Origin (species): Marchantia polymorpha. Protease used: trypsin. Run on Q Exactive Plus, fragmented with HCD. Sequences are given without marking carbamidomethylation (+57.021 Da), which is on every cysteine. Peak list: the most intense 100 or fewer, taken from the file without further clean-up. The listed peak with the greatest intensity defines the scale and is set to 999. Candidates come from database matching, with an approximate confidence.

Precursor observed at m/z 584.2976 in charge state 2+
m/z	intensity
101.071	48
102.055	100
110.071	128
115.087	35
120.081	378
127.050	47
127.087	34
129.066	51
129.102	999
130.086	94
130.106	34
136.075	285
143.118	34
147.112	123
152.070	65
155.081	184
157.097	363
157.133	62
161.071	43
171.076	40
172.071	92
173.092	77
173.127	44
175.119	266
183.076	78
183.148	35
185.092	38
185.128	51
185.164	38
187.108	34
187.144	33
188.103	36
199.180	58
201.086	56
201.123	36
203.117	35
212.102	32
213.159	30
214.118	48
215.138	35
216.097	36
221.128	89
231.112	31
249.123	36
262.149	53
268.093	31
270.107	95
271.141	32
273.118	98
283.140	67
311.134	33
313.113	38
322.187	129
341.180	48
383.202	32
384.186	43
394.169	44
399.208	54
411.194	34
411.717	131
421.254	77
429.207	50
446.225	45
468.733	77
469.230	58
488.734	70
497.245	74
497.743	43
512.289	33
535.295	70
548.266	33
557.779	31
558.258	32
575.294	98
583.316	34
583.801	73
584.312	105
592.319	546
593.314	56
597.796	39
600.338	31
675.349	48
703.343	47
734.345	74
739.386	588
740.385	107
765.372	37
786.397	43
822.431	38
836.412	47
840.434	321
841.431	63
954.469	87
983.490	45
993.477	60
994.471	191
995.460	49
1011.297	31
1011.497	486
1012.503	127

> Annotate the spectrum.
| m/z | ion |
|---|---|
| 129.10 | a2 |
| 739.39 | y6 |
| 592.32 | y5 |
| 1011.50 | y9 |
| 120.08 | imm F |
| 157.10 | b2 |
| 840.43 | y7 |
| 175.12 | y1 |
| 994.47 | y9-17 |
| 411.72 | y7-18^2 |
| 322.19 | y2 |
| 1012.50 | y9 iso1 |
| 740.39 | y6 iso1 |
| 273.12 | GNT internal |
| 575.29 | precursor-18^2 |
| 172.07 | GN internal |
| 221.13 | TF-28 internal |
| 954.47 | y8 |
| 468.73 | y8-18^2 |
| 421.25 | y3 |
| 497.25 | y9-18^2 |
| 535.30 | y4 |
| 841.43 | y7 iso1 |
| 993.48 | b10 |
| 469.23 | y8-18^2 iso1 |
| 429.21 | b5 |
| 214.12 | b3 |
| 497.74 | y9-18^2 iso1 |
| 216.10 | NT internal |
| 249.12 | TF internal |
| 188.10 | NT-28 internal |
| 130.11 | a2 iso1 |
| 411.19 | b5-18 |
| 311.13 | b4-17 |
| 271.14 | VGN internal |
| 231.11 | TF-18 internal |

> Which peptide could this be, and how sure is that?
GVGNTFGNVFR (confident)

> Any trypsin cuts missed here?
None were missed.